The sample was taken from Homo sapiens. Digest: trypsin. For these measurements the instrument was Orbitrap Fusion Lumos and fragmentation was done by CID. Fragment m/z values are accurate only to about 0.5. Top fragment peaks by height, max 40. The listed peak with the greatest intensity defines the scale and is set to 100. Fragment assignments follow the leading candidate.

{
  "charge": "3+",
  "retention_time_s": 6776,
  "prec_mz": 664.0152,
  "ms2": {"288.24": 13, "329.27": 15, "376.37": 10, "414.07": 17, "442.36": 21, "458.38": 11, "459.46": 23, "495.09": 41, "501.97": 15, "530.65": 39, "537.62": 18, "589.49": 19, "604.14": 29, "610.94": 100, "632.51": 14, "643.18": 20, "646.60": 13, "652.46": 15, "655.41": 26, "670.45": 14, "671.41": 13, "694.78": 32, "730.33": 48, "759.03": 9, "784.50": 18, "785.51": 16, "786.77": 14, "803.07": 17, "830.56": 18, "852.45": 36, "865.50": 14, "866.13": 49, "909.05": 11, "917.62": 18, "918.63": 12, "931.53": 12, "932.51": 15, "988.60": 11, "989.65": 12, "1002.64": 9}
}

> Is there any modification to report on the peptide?
Yes, list a TMT 6/10/11-plex tag on the N-terminus, carbamidomethylation on C5 and oxidation on M9.

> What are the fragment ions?
b7++ (495.09), b8++ (530.65), b9++ (604.14), b2 (442.36), y10++ (537.62), y7 (784.50), b6 (917.62), y9++ (501.97), y6 (670.45), y2 (288.24), b6 13C (918.63), y8 (931.53), y4 (458.38), b7 (988.60), y9 (1002.64)

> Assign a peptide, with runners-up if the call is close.
1) (tmt)-LVTDC(cam)VAAM(ox)NPDAVLR (firm, 99%)

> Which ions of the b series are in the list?
b2, b6, b7, b8 and b9.

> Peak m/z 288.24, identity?
m/z 288.24 = y2; the last 2 residues (LR), charge 1+.

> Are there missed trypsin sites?
None present.

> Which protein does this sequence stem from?
3'(2'),5'-bisphosphate nucleotidase 1 (BPNT1, O95861), residues 202 to 217.